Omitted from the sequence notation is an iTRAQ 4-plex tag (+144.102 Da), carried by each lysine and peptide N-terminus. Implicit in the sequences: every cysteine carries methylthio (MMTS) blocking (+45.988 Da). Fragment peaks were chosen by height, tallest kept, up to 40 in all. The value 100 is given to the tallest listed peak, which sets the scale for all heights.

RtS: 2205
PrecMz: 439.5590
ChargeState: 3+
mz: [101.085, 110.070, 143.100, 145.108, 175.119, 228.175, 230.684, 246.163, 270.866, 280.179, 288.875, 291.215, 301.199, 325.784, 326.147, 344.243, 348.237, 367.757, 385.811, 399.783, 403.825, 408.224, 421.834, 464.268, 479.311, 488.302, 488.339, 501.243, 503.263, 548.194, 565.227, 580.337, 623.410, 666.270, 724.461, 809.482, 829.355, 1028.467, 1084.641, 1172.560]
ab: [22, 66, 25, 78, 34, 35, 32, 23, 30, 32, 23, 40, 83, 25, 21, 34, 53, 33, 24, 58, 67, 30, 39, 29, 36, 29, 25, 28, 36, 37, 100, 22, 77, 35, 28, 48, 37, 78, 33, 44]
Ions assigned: 145.11 (whole tag), 175.12 (y1+), 488.34 (b2+), 548.19 (y5-NH3+), 565.23 (y5+), 623.41 (a3+), 666.27 (y6+), 809.48 (b5+)
Top hit: AKYTGPSCR (near certain, 99%)
Modified residues: only the fixed ones
Formula: C50[13C]6H93N15[15N]2O15S2
Theoretical neutral mass: 1315.6620 Da
Intensity explained: 27%
Backbone bonds with an ion: 5 of 8
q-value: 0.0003
Observed mass: 1315.655 Da
Residues whose order the peaks leave open: A1-K2, P6-C8

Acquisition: This sample is of Acidithiobacillus ferrooxidans ATCC 53993 origin. Sample details: strain: ATCC 53993; material: cells; itraq mix: control (114), adapted to 100 mM CdSO4 (115), 60 min shock in 75 mM CdSO4 (116). Proteolysis: trypsin. The measurements were made on TripleTOF 5600.